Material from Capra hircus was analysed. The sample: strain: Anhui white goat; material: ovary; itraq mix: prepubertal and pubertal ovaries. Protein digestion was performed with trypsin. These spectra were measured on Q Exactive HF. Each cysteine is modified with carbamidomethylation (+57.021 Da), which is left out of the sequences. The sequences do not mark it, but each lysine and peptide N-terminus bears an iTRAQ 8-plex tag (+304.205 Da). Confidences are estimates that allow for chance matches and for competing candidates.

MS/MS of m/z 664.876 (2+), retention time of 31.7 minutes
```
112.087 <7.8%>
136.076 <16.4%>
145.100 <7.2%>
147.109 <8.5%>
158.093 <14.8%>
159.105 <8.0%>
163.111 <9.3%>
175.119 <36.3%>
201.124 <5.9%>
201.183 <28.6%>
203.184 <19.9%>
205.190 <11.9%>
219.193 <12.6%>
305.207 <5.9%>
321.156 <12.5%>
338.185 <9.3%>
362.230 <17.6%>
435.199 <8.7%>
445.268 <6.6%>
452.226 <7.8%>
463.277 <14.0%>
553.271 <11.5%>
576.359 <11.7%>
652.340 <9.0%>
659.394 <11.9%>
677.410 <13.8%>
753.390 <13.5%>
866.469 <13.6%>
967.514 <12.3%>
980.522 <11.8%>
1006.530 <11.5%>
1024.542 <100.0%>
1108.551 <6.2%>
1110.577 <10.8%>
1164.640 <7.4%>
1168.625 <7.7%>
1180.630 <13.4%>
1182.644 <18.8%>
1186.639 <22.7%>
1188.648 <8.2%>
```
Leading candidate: GTLTVTNYR, 99%
PTMs: only the fixed ones | Molecular formula: C51[13C]7H97N16[15N]O18 | Explained intensity: 44% | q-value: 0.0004 | Source protein: Phosphatidylinositol-3,5-bisphosphate 3-phosphatase MTMR2 (MTMR2, A0A452EXZ6) | Position in protein: 103-111 | Protein's organism: Capra hircus | Precursor neutral mass: 1327.737 Da | Order taken from the database: none
Fragment matches: {"175.119": "y1", "362.230": "b1", "136.076": "imm(Y)", "158.093": "y1-NH3", "463.277": "b2", "677.410": "b4", "866.469": "y7", "753.390": "y6", "321.156": "y2-NH3", "967.514": "y8", "659.394": "b4-H2O", "576.359": "b3", "553.271": "y4", "338.185": "y2", "652.340": "y5", "435.199": "y3-NH3", "452.226": "y3", "112.087": "imm(R-NH3)", "445.268": "b2-H2O", "201.124": "TV internal"}